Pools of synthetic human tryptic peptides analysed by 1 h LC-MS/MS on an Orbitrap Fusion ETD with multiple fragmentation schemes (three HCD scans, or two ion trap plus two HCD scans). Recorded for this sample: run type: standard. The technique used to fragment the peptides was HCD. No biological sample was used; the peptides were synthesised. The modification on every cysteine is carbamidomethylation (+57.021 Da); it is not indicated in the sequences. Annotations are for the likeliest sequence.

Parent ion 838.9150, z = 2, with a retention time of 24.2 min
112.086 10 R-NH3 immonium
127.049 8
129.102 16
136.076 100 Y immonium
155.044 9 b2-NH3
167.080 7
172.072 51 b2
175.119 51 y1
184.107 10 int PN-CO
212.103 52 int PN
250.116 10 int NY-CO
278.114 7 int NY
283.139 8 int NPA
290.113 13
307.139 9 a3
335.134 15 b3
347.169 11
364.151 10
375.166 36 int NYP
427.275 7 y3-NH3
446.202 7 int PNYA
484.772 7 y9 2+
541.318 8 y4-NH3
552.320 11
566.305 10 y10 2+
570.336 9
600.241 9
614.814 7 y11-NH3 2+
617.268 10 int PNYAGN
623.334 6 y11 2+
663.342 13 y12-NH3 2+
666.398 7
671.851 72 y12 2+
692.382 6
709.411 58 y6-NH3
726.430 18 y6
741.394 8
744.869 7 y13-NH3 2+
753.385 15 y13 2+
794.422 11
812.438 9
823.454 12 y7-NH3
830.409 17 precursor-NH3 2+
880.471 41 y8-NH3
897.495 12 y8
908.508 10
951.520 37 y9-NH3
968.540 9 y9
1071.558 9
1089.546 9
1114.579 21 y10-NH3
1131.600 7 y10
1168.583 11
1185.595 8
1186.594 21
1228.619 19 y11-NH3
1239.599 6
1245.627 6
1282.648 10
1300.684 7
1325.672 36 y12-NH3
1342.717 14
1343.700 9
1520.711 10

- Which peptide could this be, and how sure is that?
  GNYPNYAGNPANLRR
Posterior probability: 99%

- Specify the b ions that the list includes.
  b2 and b3.

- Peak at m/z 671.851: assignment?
  m/z 671.851 is y12 2+: the last 12 residues (PNYAGNPANLRR), charge 2+.